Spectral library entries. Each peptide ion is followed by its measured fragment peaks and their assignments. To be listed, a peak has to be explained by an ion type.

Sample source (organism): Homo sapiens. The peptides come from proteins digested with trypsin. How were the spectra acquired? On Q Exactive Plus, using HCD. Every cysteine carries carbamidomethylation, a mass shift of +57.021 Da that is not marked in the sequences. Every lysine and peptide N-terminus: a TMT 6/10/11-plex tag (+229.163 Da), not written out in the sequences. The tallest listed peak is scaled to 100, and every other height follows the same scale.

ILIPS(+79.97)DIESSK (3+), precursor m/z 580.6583
230.1697 33 whole tag
232.1568 3 y2²⁺
315.2587 7 a1
343.2529 21 b1
376.2743 27 y1
428.3423 5 a2
445.2965 3 y2-H2O
456.3369 78 b2
463.3062 26 y2
532.3279 4 y3-H2O
541.4258 10 a3
550.3382 61 y3
569.4205 100 b3
661.3698 13 y4-H2O
679.3802 34 y4
792.4641 3 y5
850.5208 31 b6-H3PO4
948.4969 2 b6
963.6066 3 b7-H3PO4
Estimated confidence: 99%